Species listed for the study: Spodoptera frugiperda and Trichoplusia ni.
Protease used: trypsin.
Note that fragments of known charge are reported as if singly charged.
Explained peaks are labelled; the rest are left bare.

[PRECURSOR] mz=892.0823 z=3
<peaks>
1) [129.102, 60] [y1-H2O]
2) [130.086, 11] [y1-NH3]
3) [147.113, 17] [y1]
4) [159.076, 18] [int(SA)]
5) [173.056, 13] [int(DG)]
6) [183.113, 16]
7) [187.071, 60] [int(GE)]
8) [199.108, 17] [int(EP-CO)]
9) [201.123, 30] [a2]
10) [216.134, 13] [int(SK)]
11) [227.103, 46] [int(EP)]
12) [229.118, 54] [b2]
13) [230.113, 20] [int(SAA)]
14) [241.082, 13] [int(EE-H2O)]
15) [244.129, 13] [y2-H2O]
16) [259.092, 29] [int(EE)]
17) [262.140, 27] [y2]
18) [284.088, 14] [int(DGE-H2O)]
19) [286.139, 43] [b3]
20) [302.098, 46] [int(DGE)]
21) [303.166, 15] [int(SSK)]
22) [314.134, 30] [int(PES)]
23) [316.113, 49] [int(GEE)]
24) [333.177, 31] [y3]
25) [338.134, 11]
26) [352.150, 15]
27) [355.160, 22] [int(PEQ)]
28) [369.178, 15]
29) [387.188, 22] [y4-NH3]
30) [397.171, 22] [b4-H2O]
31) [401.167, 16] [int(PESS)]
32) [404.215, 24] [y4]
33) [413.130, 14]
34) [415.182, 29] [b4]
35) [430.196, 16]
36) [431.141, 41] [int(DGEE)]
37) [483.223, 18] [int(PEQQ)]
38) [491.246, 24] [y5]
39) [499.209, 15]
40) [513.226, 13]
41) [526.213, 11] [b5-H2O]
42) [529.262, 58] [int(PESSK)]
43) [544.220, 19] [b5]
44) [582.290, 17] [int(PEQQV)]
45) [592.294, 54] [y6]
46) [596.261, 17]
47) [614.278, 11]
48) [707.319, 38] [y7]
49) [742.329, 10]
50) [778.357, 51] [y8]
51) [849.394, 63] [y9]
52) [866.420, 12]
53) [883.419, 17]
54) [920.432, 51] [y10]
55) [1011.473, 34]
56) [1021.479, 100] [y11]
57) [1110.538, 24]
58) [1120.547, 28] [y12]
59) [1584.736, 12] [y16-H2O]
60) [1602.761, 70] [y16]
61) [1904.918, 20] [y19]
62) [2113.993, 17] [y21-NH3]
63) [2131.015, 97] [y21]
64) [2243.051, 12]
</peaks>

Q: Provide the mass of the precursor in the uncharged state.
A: It is 2673.225 Da, since (m/z − 1.00728) × 3 gives that value.

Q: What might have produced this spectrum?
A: LDGEEPESSKPEQQVTAAADTSAADK
Reliability: 99%

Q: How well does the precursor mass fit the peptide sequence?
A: Theory gives m/z 892.0824; the error is then -0.1 ppm.